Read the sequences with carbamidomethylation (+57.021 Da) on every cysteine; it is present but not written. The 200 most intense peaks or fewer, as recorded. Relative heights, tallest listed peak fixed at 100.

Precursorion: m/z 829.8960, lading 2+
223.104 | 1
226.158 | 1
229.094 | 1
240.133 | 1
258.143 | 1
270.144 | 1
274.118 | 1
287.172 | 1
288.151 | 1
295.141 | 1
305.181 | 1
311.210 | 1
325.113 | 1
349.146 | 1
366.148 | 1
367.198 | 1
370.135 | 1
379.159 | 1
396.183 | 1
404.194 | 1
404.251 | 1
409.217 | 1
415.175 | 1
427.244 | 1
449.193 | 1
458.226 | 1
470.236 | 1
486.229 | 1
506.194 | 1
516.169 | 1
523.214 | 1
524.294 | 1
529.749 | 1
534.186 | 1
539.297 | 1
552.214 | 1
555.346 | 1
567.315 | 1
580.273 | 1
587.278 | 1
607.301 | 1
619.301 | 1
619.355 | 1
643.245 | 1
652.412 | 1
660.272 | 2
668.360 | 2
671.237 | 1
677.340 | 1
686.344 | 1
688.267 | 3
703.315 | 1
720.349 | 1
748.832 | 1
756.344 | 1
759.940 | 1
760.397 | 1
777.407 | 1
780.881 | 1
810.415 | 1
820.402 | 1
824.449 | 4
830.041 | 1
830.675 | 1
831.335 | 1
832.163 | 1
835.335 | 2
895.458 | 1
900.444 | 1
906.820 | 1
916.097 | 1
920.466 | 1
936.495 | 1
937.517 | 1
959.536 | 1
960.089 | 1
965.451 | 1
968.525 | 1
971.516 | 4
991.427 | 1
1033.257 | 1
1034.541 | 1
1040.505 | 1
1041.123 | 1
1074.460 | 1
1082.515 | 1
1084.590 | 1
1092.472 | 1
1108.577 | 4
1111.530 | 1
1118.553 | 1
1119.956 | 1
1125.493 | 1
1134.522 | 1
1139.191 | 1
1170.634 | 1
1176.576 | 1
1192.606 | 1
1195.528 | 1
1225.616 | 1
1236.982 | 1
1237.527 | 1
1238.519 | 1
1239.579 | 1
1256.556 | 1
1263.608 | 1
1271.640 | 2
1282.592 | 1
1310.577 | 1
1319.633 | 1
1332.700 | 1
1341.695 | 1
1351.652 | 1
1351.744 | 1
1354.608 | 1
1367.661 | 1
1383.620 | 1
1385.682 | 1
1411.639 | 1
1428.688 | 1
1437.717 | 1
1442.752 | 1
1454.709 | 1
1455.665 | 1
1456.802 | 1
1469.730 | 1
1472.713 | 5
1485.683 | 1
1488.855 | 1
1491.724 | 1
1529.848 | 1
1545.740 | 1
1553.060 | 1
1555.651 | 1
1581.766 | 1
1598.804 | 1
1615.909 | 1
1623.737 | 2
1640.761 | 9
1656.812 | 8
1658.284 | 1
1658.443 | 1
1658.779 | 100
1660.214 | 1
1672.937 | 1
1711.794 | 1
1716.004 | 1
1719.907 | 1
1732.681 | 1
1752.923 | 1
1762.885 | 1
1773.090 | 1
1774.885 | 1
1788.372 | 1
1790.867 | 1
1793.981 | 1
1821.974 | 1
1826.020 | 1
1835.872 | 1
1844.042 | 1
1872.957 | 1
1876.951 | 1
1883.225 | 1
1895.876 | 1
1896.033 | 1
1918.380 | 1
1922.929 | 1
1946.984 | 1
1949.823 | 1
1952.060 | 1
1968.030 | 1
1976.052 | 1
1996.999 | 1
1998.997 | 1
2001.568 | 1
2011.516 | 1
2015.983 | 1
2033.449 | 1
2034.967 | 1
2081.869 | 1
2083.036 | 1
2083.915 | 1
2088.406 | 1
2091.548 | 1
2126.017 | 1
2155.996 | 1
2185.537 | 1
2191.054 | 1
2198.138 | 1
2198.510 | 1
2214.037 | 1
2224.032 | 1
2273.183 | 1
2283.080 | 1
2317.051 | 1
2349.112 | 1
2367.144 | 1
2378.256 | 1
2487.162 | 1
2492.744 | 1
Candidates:
* GESNYHFGVTYVGTK (confidence 99%)
PTMs: none; Monoisotopic mass: 1657.7736 Da; Mass error: +2.3 ppm; Bonds covered: 10 of 14; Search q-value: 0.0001; Neutral mass: 1657.777 Da; Termini: one end was not made by the enzyme
Peak labels: 287.172 (y3-H2O); 288.151 (y3-NH3); 305.181 (y3); 370.135 (b4-H2O); 404.251 (y4); 534.186 (b5-NH3); 567.315 (y5); 660.272 (a6); 668.360 (y6); 671.237 (b6-NH3); 688.267 (b6); 824.449 (y8); 835.335 (b7); 971.516 (y9); 991.427 (b9); 1074.460 (b10-H2O); 1092.472 (b10); 1108.577 (y10); 1237.527 (b11-H2O); 1271.640 (y11); 1354.608 (b12); 1367.661 (y12-H2O); 1385.682 (y12); 1454.709 (y13-H2O); 1472.713 (y13); 1658.779 (precursor)

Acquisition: The sample was obtained from Mus musculus. The enzyme used for digestion was trypsin. Analysis was carried out on timsTOF Pro. Peaks come from MaxQuant's processed lists, in which most multiply charged fragments are given as 1+.